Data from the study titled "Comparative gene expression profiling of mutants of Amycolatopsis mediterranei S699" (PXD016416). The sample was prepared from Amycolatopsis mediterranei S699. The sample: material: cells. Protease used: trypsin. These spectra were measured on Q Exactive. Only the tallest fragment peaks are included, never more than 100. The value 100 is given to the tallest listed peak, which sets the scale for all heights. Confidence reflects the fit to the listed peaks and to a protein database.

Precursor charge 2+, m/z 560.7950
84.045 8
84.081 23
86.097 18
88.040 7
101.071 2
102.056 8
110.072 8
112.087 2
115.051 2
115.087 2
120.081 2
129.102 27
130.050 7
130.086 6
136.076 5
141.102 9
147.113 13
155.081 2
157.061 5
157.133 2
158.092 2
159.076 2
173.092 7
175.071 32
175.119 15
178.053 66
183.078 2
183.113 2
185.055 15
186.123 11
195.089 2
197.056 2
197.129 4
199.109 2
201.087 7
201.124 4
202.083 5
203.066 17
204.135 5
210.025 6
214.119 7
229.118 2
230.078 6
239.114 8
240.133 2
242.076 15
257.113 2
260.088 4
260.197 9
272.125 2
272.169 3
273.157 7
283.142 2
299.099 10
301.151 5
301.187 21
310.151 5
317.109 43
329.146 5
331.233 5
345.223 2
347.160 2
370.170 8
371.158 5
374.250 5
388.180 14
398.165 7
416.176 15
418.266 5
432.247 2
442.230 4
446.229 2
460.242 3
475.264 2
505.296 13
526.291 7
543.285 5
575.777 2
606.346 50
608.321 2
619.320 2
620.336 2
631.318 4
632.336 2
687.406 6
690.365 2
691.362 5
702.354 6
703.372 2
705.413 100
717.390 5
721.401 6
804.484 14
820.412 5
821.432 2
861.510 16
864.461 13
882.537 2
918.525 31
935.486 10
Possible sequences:
* DSGGVVTSSALK (confidence 99%)
Chemical formula: C46H81N13O19; Theoretical neutral mass: 1119.5772 Da; Precursor mass error: -1.5 ppm; Matched intensity: 59%; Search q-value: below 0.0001
Assignments:
immonium K-NH3: 84.08
immonium L/I: 86.10
a1: 88.04
GG internal: 115.05
y1-H2O: 129.10
y1-NH3: 130.09
y1: 147.11
SA internal: 159.08
a2: 175.07
VT-H2O internal: 183.11
b2-H2O: 185.06
VT internal: 201.12
SGG internal: 202.08
b2: 203.07
GGV internal: 214.12
b3-H2O: 242.08
b3: 260.09
y2: 260.20
b4-H2O: 299.10
SGGV internal: 301.15
b4: 317.11
y3: 331.23
a5: 388.18
b5-H2O: 398.17
b5: 416.18
y4: 418.27
y5: 505.30
y6: 606.35
y7-H2O: 687.41
y7: 705.41
y8: 804.48
y9: 861.51
y10: 918.53
Likely also present: THAIGQIVPGK, 2+, precursor 560.83. Ions: y2 204.14, b2 239.11, y3 301.19, b3 310.15, b7 721.40, y9 882.54